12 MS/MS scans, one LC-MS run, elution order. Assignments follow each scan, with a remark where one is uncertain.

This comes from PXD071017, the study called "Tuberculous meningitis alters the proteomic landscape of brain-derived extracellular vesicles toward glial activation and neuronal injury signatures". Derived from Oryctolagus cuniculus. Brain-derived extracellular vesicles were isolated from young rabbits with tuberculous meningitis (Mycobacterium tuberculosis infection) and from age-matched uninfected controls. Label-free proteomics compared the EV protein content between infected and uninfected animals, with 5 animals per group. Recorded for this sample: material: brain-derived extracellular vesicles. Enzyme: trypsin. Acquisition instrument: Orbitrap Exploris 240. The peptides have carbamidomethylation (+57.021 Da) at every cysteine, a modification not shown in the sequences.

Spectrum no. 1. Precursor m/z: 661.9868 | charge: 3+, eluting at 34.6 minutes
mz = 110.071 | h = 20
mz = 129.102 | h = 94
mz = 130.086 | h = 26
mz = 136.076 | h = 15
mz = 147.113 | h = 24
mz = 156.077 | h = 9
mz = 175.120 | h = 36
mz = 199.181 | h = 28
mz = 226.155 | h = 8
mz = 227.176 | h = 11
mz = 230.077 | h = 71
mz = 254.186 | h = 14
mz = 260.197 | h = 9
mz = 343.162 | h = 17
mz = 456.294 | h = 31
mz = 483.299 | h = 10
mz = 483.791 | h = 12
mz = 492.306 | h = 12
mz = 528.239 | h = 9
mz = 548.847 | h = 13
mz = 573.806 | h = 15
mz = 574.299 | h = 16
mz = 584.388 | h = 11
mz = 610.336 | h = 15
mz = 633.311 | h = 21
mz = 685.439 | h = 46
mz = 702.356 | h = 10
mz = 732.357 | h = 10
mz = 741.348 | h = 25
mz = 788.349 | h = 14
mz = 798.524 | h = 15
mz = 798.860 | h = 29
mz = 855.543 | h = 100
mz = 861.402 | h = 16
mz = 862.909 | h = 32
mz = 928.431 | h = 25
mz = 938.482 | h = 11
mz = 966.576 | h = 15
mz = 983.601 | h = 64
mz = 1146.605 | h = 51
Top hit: KMMEIM(ox)TREVQTN(deam)DLK (prob. 75%); or KMMEIM(ox)TREVQ(deam)TNDLK (prob. 10%)
Peak labels for the first candidate: y1 147.113, y2 260.197, y14++ 862.909, y15++ 928.431, b5 633.311, y1-H2O 129.102, y1-NH3 130.086

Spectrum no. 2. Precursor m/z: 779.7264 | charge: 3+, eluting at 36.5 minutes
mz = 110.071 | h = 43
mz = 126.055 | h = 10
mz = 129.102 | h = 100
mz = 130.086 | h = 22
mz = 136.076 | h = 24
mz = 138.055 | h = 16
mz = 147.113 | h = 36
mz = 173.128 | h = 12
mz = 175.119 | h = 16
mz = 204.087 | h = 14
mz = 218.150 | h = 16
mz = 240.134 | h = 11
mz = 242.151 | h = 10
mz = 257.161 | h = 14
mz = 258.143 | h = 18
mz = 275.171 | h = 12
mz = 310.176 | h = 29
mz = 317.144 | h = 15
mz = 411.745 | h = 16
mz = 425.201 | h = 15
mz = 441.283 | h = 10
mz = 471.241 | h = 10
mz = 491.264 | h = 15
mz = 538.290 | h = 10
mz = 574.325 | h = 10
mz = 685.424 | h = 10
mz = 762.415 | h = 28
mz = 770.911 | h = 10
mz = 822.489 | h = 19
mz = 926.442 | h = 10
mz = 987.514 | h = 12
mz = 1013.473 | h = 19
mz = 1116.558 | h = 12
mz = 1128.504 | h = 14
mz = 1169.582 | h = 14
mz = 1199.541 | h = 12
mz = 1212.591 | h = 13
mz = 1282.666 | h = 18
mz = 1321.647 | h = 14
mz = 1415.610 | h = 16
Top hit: KTLQITHVSEADSGSYQCIAK at M+1 (prob. 99%)
Peak labels: y1 147.113, y2 218.150, y4 491.264, y8 926.442, y9 1013.473, y10 1128.504, y11 1199.541, y13 1415.610, b6 685.424, b7 822.489, b7++ 411.745, y1-H2O 129.102, y1-NH3 130.086, imm(H) 110.071, imm(Y) 136.076

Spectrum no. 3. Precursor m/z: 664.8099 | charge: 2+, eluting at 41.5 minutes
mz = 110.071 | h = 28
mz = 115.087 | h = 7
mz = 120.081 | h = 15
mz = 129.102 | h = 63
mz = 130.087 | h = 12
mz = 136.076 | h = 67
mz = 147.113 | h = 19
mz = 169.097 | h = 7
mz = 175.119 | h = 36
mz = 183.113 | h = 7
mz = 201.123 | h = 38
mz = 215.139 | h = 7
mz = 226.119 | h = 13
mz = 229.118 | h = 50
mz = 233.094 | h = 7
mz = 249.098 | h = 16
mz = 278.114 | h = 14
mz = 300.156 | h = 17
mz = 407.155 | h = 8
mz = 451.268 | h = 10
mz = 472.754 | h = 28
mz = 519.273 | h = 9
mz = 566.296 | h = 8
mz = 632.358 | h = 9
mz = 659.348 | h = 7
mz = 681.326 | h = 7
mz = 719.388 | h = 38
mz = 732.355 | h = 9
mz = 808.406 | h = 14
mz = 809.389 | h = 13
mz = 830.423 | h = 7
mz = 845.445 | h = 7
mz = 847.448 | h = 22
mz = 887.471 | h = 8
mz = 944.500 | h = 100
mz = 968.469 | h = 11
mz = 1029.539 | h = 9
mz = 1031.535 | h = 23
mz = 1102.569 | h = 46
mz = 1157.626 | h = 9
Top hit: YNEIQN(deam)DYLR (prob. 95%)
Peak labels: y1 175.119, y3 451.268, y4 566.296, y5 681.326, y6 809.389, b2 278.114, b3 407.155, imm(Y) 136.076

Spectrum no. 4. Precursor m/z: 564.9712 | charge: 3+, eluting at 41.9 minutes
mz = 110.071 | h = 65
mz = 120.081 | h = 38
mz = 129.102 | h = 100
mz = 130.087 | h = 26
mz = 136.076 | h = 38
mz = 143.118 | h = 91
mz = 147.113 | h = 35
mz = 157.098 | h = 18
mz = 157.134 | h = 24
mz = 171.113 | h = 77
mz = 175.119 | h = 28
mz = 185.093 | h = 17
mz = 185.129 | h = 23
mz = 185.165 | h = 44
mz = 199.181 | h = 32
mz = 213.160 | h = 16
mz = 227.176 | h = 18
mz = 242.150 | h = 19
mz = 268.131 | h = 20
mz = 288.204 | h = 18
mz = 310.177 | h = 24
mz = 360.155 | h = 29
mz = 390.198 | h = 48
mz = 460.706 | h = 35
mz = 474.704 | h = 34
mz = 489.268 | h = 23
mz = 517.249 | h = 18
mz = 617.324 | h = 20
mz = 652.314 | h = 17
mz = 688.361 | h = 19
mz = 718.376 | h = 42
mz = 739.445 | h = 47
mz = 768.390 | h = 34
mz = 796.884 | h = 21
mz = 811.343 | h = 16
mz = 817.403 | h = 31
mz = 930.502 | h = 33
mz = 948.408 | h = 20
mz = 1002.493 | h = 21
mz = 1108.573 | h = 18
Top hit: VLAGDKNYITAEELR at M+1 (prob. 90%)
Peak labels: y1 175.119, y2 288.204, y5 617.324, y6 718.376, y9 1108.573, b2 213.160, a2 185.165, imm(Y) 136.076

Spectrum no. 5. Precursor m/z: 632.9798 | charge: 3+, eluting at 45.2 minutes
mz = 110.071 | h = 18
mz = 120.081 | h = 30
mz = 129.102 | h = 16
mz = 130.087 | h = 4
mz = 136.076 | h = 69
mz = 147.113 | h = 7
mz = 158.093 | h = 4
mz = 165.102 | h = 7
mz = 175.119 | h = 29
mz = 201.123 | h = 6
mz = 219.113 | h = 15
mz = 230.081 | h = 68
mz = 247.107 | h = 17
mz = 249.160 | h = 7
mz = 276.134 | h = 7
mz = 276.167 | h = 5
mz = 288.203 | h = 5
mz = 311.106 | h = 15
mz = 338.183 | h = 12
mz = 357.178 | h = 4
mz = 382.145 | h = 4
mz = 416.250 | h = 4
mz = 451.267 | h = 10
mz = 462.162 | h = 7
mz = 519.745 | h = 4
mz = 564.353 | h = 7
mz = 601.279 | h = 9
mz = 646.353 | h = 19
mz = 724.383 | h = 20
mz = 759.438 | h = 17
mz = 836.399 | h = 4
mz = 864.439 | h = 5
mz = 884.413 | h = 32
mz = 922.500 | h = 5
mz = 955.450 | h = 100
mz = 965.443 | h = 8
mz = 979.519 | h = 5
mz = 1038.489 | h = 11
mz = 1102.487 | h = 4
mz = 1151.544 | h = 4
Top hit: FQIQDISVETEDSKEK at M+1 (prob. 90%)
Peak labels: y1 147.113, y7 836.399, y8 965.443, y10 1151.544, b2 276.134, y1-H2O 129.102, y1-NH3 130.087, imm(F) 120.081

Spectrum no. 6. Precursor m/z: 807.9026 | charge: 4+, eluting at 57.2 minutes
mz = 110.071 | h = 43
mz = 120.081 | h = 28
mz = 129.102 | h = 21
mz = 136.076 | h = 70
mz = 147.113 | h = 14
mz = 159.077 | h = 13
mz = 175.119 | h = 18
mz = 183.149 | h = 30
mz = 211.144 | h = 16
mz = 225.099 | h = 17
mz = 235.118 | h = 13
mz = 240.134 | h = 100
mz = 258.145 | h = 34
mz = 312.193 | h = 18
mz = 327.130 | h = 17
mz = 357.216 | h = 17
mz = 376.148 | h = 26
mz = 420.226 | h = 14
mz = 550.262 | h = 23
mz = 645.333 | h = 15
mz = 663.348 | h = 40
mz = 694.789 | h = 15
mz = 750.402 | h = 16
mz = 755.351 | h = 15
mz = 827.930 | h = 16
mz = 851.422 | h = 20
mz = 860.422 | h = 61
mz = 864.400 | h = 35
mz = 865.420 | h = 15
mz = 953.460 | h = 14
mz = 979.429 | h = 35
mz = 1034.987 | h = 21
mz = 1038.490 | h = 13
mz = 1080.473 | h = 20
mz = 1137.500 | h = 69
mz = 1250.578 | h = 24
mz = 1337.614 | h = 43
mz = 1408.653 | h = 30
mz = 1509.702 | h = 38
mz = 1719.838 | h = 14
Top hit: HSLPDLPYDYGALEPHINAQIMELHHSK at M+3 (prob. 90%)
Peak labels: y1 147.113, y14++ 827.930, b2 225.099, b5 550.262, b6 663.348, b9 1038.490, y1-H2O 129.102, y7-NH3 864.400, b6-H2O 645.333, int PYD 376.148, imm(H) 110.071, imm(Y) 136.076

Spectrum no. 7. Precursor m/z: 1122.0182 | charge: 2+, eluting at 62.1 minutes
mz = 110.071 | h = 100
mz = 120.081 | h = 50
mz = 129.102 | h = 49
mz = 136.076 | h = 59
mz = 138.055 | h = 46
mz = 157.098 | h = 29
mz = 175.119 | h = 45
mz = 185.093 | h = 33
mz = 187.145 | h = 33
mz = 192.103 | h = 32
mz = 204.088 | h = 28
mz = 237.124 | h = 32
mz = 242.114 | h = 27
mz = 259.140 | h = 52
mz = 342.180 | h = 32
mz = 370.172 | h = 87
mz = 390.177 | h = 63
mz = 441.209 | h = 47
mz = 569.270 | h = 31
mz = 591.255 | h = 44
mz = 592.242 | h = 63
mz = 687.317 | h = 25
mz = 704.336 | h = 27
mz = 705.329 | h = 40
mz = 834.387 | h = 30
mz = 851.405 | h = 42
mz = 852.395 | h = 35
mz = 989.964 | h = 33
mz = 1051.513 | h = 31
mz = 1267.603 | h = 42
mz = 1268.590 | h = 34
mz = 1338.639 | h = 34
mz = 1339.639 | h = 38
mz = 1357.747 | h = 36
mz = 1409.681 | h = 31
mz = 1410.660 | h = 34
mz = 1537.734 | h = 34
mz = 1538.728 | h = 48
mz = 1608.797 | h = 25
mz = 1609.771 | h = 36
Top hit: unassigned

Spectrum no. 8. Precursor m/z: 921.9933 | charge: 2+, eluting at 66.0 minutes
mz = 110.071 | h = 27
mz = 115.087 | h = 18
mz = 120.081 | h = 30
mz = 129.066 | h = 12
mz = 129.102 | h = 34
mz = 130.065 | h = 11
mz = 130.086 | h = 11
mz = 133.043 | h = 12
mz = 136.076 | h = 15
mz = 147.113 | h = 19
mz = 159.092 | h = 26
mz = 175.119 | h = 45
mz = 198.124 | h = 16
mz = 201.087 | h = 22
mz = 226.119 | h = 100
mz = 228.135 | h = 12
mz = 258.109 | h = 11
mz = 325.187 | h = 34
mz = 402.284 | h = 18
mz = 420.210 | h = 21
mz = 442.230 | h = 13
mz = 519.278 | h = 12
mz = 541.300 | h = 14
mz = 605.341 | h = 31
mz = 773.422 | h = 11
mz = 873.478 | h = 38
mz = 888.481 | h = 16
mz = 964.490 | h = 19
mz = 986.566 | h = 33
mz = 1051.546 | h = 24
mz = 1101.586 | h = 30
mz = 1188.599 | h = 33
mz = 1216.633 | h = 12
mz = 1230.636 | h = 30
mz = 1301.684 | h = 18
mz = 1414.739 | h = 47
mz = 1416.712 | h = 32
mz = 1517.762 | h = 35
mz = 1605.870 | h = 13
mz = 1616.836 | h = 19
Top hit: EAIGAVIHYLQQVGSEK at M+1 (prob. 99%)
Peak labels: y1 147.113, y4 420.210, y5 519.278, y8 888.481, y9 1051.546, y10 1188.599, y11 1301.684, b2 201.087, b5 442.230, b6 541.300, y1-H2O 129.102, y1-NH3 130.086, int GAV 228.135, imm(H) 110.071, imm(Y) 136.076

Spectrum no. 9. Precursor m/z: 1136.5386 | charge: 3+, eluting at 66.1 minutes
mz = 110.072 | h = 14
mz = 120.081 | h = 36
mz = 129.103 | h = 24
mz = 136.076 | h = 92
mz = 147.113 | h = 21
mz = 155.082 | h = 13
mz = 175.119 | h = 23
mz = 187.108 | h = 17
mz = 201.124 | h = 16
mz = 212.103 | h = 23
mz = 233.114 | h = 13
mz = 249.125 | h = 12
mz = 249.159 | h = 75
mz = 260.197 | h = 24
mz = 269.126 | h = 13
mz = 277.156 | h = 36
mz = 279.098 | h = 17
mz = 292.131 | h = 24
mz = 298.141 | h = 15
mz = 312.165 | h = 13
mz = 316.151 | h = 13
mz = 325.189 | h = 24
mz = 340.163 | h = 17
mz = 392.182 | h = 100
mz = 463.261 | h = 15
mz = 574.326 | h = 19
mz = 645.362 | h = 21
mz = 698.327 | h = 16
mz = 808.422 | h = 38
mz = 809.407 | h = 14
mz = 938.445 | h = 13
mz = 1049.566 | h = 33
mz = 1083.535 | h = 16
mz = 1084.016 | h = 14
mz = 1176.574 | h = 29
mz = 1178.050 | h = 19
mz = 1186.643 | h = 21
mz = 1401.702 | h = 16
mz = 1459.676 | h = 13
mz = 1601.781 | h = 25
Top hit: LYDVTFENAGMYQCIAENTHGAIYANAELK at M+1 (prob. 60%); or LYDVTFENAGMYQ(deam)CIAENTHGAIYANAELK (prob. 20%); or LYDVTFENAGMYQCIAEN(deam)THGAIYANAELK (prob. 5%)
Peak labels for the first candidate: y1 147.113, y2 260.197, y5 574.326, y6 645.362, y7 808.422, y10 1049.566, y11 1186.643, y13 1401.702, y15 1601.781, y19++ 1083.535, b2 277.156, b3 392.182, y1-H2O 129.103, a2 249.159, int VT 201.124, int TF 249.125, int YD 279.098, int YQ 292.131, int DVT-H2O 298.141, int DVT 316.151, imm(H) 110.072, imm(F) 120.081, imm(Y) 136.076

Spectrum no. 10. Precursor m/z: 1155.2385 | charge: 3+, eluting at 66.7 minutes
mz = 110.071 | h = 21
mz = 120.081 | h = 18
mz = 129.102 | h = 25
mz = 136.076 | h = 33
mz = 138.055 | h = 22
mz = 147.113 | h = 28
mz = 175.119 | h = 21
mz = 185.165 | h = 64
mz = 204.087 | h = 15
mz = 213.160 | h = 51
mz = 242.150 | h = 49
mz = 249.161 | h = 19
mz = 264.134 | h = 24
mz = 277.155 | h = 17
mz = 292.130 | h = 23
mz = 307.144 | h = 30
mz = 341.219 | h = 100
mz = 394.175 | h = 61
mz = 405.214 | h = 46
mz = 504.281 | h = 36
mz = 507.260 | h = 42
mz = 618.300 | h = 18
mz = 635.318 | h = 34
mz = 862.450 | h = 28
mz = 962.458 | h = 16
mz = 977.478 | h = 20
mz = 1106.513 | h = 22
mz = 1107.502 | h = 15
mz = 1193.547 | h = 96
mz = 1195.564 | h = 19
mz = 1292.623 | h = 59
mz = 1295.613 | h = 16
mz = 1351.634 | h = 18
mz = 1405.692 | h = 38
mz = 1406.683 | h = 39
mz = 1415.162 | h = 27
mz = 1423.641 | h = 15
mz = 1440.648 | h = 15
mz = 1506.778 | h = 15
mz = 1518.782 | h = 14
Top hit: VLQYLQQETQAAHCCLLLVSEDNLQLSCK at M+2 (prob. 85%); or VLQYLQQETQ(deam)AAHCCLLLVSEDNLQLSCK at M+1 (prob. 10%)
Peak labels for the first candidate: y1 147.113, y2 307.144, y3 394.175, y4 507.260, y5 635.318, y7 862.450, y8 977.478, y9 1106.513, y10 1193.547, y11 1292.623, y12 1405.692, y13 1518.782, b2 213.160, b3 341.219, b4 504.281, y1-H2O 129.102, a2 185.165, int LQ 242.150, int YL-CO 249.161, int QY-CO 264.134, int YL 277.155, int QY 292.130, int LQY 405.214, imm(H) 110.071, imm(Y) 136.076

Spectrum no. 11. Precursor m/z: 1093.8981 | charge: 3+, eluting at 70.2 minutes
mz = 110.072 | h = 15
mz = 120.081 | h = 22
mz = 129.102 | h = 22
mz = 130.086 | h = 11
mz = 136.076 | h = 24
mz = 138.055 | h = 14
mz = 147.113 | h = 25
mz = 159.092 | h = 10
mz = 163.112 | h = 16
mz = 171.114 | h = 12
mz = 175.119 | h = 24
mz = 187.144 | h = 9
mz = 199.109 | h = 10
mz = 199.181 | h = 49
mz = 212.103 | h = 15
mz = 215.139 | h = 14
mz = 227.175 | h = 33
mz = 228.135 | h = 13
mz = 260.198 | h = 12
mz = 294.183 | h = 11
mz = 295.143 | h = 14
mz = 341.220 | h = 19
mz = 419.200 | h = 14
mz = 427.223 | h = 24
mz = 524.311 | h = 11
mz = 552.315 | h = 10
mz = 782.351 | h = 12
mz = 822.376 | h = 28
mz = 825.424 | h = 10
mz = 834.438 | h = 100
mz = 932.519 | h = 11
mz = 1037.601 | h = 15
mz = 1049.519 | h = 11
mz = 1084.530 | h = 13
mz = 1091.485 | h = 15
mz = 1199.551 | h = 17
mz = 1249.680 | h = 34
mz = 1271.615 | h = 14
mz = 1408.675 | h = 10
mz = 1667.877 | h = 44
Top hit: IINPTLDSLTLEWDPPSHPN(deam)GILTEYTLK at M+1 (prob. 90%)
Peak labels: y1 147.113, y2 260.198, y4 524.311, y9 1037.601, y11 1249.680, y15 1667.877, y15++ 834.438, y18++ 1049.519, b2 227.175, b3 341.220, y1-H2O 129.102, y1-NH3 130.086, y15-H2O++ 825.424, a2 199.181, int GI 171.114, int TL-CO 187.144, int PT 199.109, int NP 212.103, int TL 215.139, int IN 228.135, int PTLD 427.223, imm(H) 110.072, imm(Y) 136.076, imm(W) 159.092

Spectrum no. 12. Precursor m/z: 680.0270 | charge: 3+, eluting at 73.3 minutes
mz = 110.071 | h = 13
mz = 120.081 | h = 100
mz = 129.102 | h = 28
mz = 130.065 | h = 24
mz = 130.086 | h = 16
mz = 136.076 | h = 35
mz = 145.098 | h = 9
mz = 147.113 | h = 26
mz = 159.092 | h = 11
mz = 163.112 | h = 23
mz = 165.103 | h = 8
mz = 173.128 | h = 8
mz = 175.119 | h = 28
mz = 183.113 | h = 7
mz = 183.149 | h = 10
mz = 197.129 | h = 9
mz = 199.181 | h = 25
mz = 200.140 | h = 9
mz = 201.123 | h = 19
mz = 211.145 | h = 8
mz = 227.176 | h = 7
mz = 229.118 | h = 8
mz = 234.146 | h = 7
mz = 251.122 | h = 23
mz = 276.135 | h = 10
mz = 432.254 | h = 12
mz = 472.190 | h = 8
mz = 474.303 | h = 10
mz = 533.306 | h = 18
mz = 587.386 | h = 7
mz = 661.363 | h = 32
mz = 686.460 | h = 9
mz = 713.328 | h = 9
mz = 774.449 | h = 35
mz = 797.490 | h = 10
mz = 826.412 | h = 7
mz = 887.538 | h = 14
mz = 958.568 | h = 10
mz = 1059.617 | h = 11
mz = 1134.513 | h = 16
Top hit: MFEGELASLTAILQTGTVR at M+1 (prob. 90%)
Peak labels: y1 175.119, y4 432.254, y5 533.306, y6 661.363, y7 774.449, y8 887.538, y9 958.568, y10 1059.617, a2 251.122, int SL-CO 173.128, int SL-H2O 183.113, int IL-CO 199.181, int SL 201.123, int IL 227.176, imm(F) 120.081